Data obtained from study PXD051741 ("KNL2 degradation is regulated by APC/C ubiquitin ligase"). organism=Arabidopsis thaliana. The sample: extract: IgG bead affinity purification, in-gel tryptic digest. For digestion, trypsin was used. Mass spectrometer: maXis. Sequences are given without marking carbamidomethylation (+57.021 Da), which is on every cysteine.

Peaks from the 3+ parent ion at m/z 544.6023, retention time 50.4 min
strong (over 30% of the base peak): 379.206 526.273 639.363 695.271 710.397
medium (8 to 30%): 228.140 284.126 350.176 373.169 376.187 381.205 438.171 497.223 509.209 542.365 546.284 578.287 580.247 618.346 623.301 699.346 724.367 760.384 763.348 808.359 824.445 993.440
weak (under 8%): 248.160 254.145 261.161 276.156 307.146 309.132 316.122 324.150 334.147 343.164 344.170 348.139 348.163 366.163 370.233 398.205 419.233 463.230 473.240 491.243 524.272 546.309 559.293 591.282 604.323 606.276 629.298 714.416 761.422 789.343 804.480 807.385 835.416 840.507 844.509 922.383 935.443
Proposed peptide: GNHEAADINALFGFR (prob. 0.99)
Molecular formula: C72H106N22O22
Theoretical neutral mass: 1630.7852 Da
Intensity explained: 50%
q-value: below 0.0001
Neutral mass: 1630.785 Da
Order taken from the database: G1-H3, G13-R15
Peak assignments:
int. LF	261.161
b3	309.132
b7²⁺	348.139
y3	379.206
b4	438.171
b10²⁺	497.223
b5	509.209
y4	526.273
b6	580.247
y5	639.363
b7	695.271
y6	710.397
b8	808.359
y7	824.445
b10	993.440